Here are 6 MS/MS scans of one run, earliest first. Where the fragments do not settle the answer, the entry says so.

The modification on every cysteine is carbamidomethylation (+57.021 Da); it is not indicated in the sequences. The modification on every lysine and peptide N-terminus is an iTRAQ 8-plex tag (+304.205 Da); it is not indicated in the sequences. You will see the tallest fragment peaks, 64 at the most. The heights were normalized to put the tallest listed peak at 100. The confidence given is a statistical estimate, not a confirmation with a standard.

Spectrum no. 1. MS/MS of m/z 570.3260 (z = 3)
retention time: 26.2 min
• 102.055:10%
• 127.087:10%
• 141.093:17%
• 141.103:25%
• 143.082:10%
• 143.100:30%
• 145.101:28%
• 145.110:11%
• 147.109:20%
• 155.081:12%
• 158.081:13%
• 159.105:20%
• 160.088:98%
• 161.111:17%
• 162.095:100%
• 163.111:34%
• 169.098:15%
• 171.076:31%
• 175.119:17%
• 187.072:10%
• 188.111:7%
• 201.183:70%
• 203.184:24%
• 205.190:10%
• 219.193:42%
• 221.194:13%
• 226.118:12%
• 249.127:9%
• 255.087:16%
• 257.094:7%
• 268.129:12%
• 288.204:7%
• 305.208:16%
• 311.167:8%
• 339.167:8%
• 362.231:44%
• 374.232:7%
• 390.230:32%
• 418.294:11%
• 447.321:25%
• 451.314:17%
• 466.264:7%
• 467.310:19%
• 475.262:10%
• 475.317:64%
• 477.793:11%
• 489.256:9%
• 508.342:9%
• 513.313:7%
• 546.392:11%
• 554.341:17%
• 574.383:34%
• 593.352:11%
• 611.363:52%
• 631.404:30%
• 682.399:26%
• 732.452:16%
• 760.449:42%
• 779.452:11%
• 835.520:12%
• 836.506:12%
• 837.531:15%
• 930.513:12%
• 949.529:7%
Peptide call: not identified

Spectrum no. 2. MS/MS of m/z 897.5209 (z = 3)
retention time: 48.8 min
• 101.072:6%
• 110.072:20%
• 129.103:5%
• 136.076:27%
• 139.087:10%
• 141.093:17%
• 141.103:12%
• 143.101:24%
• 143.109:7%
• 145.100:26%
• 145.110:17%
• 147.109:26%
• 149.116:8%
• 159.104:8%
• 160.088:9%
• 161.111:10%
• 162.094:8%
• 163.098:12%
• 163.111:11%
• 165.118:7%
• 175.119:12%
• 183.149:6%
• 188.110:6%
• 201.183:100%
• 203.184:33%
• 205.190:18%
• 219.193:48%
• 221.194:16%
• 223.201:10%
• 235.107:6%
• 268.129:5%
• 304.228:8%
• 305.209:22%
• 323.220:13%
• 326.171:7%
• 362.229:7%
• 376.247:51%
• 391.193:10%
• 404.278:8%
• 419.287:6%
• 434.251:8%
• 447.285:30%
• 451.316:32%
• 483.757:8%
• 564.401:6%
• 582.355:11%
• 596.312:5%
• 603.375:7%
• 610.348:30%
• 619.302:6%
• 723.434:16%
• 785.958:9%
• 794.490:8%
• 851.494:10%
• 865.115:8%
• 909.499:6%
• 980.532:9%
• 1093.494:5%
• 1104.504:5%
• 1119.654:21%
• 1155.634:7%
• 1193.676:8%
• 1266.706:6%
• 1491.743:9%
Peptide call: AAYLQETGKPLDETLK selected as M+1
Posterior probability: 99%
Elemental formula: C100[13C]21H201N28[15N]3O36; Calculated mass: 2688.5466 Da; Explained intensity: 32%; Bond coverage: 10 of 15; Protein: Annexin A1 (ANXA1, P04083); Order taken from the database: T7-K9, P10-D12, E13-T14
Ions assigned:
| m/z | ion |
|---|---|
| 376.247 | b1 |
| 451.316 | y1 |
| 610.348 | b3 |
| 447.285 | b2 |
| 136.076 | Imm-Y |
| 305.209 | whole tag |
| 1119.654 | y7 |
| 723.434 | b4 |
| 582.355 | a3 |
| 851.494 | b5 |
| 980.532 | b6 |
| 785.958 | b9++ |
| 794.490 | y4 |
| 326.171 | internal-PLD |
| 564.401 | y2 |
| 419.287 | a2 |
| 101.072 | Imm-Q |

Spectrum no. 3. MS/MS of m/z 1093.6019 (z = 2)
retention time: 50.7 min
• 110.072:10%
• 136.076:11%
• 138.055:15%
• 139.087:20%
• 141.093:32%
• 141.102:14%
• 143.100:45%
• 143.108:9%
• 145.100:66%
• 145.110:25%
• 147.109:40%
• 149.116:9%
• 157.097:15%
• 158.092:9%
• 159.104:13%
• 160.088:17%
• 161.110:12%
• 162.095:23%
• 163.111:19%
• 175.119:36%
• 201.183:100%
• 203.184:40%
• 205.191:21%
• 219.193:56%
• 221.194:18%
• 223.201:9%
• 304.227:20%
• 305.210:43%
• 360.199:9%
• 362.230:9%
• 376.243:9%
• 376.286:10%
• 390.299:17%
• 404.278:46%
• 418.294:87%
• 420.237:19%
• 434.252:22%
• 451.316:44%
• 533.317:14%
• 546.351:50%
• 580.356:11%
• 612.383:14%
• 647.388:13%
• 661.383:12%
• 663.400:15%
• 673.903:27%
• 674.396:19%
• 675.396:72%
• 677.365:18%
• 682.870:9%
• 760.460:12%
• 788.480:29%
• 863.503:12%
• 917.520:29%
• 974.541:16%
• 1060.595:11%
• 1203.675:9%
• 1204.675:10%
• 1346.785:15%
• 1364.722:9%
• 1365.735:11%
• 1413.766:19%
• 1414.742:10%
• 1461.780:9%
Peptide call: LQEIEGPSVSIM(+15.99)EK selected as M+2
Posterior probability: 85%
Close rivals: LQEIEGP(+15.99)SVSIMEK selected as M+2, 10%
Elemental formula: C81[13C]14H162N22[15N]2O31S; Calculated mass: 2183.1969 Da; Explained intensity: 29%; Bond coverage: 8 of 13; Protein: Collagen alpha-1(XIV) chain (COL14A1, Q05707); Order taken from the database: P7-M12
Ions assigned for the first candidate:
| m/z | ion |
|---|---|
| 418.294 | b1 |
| 675.396 | b3 |
| 546.351 | b2 |
| 451.316 | y1 |
| 305.210 | whole tag |
| 917.520 | b5 |
| 788.480 | b4 |
| 390.299 | a1 |
| 974.541 | b6 |
| 1060.595 | prec-CH4SO++ |
| 580.356 | y2 |
| 1204.675 | y9-CH4SO isotope |
| 1203.675 | y9-CH4SO |

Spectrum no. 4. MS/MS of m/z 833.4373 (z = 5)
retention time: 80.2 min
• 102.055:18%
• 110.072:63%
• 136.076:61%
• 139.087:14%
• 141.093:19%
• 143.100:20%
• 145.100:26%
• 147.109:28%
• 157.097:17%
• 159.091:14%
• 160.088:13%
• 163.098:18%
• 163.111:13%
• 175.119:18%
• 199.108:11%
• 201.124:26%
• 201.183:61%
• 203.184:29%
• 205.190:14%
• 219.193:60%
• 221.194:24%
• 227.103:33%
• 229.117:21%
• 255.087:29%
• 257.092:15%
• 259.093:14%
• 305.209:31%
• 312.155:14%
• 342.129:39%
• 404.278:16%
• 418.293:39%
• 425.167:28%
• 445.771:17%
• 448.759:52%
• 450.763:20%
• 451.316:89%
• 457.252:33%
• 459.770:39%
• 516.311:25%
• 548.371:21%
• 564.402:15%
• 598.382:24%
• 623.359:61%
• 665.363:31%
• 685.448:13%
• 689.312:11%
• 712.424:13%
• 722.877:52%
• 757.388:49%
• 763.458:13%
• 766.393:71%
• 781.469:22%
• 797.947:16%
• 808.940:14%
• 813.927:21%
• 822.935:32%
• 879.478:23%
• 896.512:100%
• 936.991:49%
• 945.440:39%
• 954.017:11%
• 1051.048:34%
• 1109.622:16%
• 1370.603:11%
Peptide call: KGEFSGDDSLLDLDPEDTVFYVGGVPSNFK selected as M+3
Posterior probability: 90%
Elemental formula: C167[13C]21H287N42[15N]3O60; Calculated mass: 4159.1405 Da; Explained intensity: 43%; Bond coverage: 12 of 29; Protein: Laminin subunit alpha-4 (LAMA4, Q16363); Order taken from the database: K1-D7, L13-D14, P15-V22, G23-V25, P26-S27
Ions assigned:
| m/z | ion |
|---|---|
| 896.512 | y5 |
| 451.316 | y1 |
| 766.393 | b9++ |
| 136.076 | Imm-Y |
| 722.877 | b8++ |
| 448.759 | y5++ |
| 757.388 | b9-H2O++ |
| 936.991 | b12++ |
| 342.129 | internal-DPE |
| 1051.048 | b14++ |
| 822.935 | b10++ |
| 665.363 | b7++ |
| 305.209 | whole tag |
| 598.382 | y2 |
| 879.478 | b11++ |
| 813.927 | b10-H2O++ |
| 102.055 | Imm-E |
| 1109.622 | y8 |
| 712.424 | y3 |
| 689.312 | internal-PEDTVF |

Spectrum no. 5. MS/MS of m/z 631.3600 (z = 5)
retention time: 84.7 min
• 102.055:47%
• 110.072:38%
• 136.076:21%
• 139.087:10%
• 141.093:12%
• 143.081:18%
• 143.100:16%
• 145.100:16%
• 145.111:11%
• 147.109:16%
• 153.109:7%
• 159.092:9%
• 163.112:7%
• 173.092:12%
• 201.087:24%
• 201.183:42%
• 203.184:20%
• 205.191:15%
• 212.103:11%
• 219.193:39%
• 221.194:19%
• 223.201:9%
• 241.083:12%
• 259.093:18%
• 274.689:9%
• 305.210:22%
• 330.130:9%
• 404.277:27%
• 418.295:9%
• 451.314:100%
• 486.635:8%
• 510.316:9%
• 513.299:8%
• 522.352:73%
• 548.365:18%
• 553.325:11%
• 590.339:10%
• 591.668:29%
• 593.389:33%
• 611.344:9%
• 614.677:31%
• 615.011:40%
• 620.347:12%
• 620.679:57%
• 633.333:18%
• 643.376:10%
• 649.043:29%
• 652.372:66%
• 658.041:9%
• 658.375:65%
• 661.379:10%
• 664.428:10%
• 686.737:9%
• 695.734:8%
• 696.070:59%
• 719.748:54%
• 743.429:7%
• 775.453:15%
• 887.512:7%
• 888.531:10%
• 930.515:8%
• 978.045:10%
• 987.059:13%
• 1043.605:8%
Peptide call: VLEELHKAEDSLLAAEEAAAK selected as M+3
Posterior probability: 99%
Elemental formula: C118[13C]21H233N34[15N]3O44; Calculated mass: 3148.7748 Da; Explained intensity: 58%; Bond coverage: 17 of 20; Protein: Isoform 6 of Tropomyosin alpha-1 chain (TPM1, P09493-6); Order taken from the database: L2-E4
Ions assigned:
| m/z | ion |
|---|---|
| 451.314 | y1 |
| 522.352 | y2 |
| 658.375 | b12+++ |
| 696.070 | b13+++ |
| 620.679 | b11+++ |
| 719.748 | b14+++ |
| 102.055 | Imm-E |
| 110.072 | Imm-H |
| 593.389 | y3 |
| 591.668 | b10+++ |
| 404.277 | b1 |
| 201.087 | internal-AE |
| 305.210 | whole tag |
| 259.093 | internal-EE |
| 143.081 | internal-AA |
| 775.453 | b4 |
| 987.059 | b12++ |
| 241.083 | internal-EE-H2O |
| 173.092 | internal-AE-CO |
| 553.325 | b9+++ |
| 664.428 | y4 |
| 978.045 | b12-H2O++ |
| 888.531 | b5 |
| 510.316 | b8+++ |
| 330.130 | internal-AEE |
| 930.515 | b11++ |
| 486.635 | b7+++ |
| 1043.605 | b13++ |
| 513.299 | b6++ |
| 743.429 | b15+++ |

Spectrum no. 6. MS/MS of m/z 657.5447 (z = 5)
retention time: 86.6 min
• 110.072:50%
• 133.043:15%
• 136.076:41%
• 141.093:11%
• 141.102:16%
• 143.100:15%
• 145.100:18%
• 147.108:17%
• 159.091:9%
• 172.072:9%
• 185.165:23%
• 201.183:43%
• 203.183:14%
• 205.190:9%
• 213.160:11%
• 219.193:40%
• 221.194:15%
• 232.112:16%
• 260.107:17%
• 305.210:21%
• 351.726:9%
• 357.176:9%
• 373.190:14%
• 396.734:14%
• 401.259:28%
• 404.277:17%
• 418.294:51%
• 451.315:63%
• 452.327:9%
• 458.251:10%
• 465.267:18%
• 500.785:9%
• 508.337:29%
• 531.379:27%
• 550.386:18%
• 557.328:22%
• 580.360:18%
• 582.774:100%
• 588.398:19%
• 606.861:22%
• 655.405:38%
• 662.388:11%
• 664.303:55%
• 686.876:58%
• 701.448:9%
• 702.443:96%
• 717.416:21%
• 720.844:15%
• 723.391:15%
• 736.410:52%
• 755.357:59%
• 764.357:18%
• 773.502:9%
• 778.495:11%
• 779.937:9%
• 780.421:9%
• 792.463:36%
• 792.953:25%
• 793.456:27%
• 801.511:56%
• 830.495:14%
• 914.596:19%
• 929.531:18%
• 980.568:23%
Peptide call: RMPCAEDYLSVVLN(+0.98)QLCVLHEK
Posterior probability: 55%
Close rivals: RMPCAEDYLSVVLNQ(+0.98)LCVLHEK, 25%; RMPCAEDYLSVVLNQLCVLHEK selected as M+1, 5%
Protein: Albumin (ALB, P02768)
Ions assigned for the first candidate:
| m/z | ion |
|---|---|
| 582.774 | b7++ |
| 451.315 | y1 |
| 755.357 | b10-H2O++ |
| 664.303 | b8++ |
| 110.072 | Imm-H |
| 136.076 | Imm-Y |
| 305.210 | whole tag |
| 717.416 | y3 |
| 580.360 | y2 |
| 764.357 | b10++ |
| 723.391 | y9++ |
| 720.844 | b9++ |
| 133.043 | Imm-C(cam) |
| 830.495 | y4 |
| 373.190 | internal-LCV |
| 779.937 | y10++ |
| 357.176 | internal-LN(+0.98)Q |

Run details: Sampled organism(s): Homo sapiens. Sample conditions: material: uterosacral ligament connective tissue. Digestion of the proteins employed trypsin. Spectra were acquired on Q Exactive.